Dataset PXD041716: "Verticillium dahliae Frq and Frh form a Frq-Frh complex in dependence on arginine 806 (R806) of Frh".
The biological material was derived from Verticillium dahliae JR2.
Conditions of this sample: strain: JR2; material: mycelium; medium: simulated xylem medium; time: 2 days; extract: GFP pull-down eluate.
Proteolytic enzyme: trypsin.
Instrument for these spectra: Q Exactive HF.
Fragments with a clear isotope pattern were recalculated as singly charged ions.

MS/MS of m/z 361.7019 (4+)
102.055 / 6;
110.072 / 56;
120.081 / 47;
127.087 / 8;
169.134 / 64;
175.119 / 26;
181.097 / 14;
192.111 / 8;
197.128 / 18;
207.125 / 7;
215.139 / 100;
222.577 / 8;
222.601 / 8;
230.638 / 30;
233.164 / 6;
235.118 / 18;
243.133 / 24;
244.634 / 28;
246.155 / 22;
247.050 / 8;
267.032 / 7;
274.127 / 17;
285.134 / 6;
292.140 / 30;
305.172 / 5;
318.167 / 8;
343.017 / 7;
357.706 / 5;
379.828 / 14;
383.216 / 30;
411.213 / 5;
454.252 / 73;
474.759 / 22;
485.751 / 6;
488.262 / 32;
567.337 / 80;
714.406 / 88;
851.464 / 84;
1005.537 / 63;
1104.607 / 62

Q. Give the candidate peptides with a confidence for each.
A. IEPVGPHFLAHAR (confident)

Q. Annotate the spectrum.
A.
215.139  a2
714.406  y6
851.464  y7
567.337  y5
454.252  y4
169.134  int. PV-CO
1005.537  y9
1104.607  y10
110.072  Imm-H
120.081  Imm-F
488.262  int. PVGPH
292.140  int. GPH
383.216  y3
175.119  y1
243.133  b2
246.155  y2
474.759  y8 2+
197.128  int. PV
235.118  int. PH
192.111  y3 2+
207.125  int. PH-CO
285.134  int. HF
102.055  Imm-E
357.706  y6 2+